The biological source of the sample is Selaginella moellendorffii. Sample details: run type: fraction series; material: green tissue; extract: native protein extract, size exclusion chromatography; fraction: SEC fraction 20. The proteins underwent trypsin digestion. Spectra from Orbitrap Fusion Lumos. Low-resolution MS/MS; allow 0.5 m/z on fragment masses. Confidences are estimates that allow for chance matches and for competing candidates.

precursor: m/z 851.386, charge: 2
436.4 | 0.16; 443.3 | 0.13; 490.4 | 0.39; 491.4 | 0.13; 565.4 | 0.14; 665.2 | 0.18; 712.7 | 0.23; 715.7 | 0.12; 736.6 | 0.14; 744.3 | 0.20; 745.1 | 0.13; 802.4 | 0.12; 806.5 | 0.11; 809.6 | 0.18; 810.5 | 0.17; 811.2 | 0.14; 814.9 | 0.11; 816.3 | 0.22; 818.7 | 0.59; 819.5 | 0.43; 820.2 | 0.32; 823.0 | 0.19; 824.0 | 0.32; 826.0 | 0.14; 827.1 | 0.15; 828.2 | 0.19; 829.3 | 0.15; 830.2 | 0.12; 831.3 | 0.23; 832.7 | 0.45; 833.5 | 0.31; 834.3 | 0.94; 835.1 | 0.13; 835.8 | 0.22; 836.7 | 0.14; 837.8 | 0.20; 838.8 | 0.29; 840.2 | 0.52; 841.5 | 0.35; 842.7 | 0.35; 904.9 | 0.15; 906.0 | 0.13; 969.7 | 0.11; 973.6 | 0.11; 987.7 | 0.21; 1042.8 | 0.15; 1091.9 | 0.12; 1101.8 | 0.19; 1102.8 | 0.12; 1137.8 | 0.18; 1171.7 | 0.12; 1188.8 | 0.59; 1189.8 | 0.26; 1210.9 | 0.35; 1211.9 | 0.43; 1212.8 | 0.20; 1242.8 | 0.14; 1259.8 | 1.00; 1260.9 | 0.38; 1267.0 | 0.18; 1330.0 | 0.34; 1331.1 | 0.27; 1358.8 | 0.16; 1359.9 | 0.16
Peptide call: SANAVASNM(ox)QFEFNR (firm, 99%)
Calculated mass: 1700.7577 Da
Share of listed intensity explained: 31%
Observed mass: 1700.757 Da
Order taken from the database: S1-A4, M9-Q10, F13-R15
Annotated peaks:
436.4 | 0.16 (y3); 443.3 | 0.13 (b5); 490.4 | 0.39 (unassigned); 491.4 | 0.13 (unassigned); 565.4 | 0.14 (y4); 665.2 | 0.18 (unassigned); 712.7 | 0.23 (y5); 715.7 | 0.12 (y12 2+ or b8); 736.6 | 0.14 (unassigned); 744.3 | 0.20 (unassigned); 745.1 | 0.13 (unassigned); 802.4 | 0.12 (unassigned); 806.5 | 0.11 (unassigned); 809.6 | 0.18 (unassigned); 810.5 | 0.17 (unassigned); 811.2 | 0.14 (unassigned); 814.9 | 0.11 (unassigned); 816.3 | 0.22 (unassigned); 818.7 | 0.59 (unassigned); 819.5 | 0.43 (unassigned); 820.2 | 0.32 (unassigned); 823.0 | 0.19 (unassigned); 824.0 | 0.32 (unassigned); 826.0 | 0.14 (unassigned); 827.1 | 0.15 (unassigned); 828.2 | 0.19 (unassigned); 829.3 | 0.15 (unassigned); 830.2 | 0.12 (unassigned); 831.3 | 0.23 (unassigned); 832.7 | 0.45 (unassigned); 833.5 | 0.31 (unassigned); 834.3 | 0.94 (unassigned); 835.1 | 0.13 (unassigned); 835.8 | 0.22 (unassigned); 836.7 | 0.14 (unassigned); 837.8 | 0.20 (unassigned); 838.8 | 0.29 (unassigned); 840.2 | 0.52 (unassigned); 841.5 | 0.35 (unassigned); 842.7 | 0.35 (prec-H2O 2+); 904.9 | 0.15 (unassigned); 906.0 | 0.13 (unassigned); 969.7 | 0.11 (y7-H2O); 973.6 | 0.11 (b10-NH3); 987.7 | 0.21 (y7); 1042.8 | 0.15 (unassigned); 1091.9 | 0.12 (unassigned); 1101.8 | 0.19 (y8); 1102.8 | 0.12 (y8 iso1); 1137.8 | 0.18 (b11); 1171.7 | 0.12 (y9-NH3); 1188.8 | 0.59 (y9); 1189.8 | 0.26 (y9 iso1); 1210.9 | 0.35 (unassigned); 1211.9 | 0.43 (unassigned); 1212.8 | 0.20 (unassigned); 1242.8 | 0.14 (unassigned); 1259.8 | 1.00 (y10); 1260.9 | 0.38 (y10 iso1); 1267.0 | 0.18 (b12); 1330.0 | 0.34 (unassigned); 1331.1 | 0.27 (unassigned); 1358.8 | 0.16 (y11); 1359.9 | 0.16 (y11 iso1)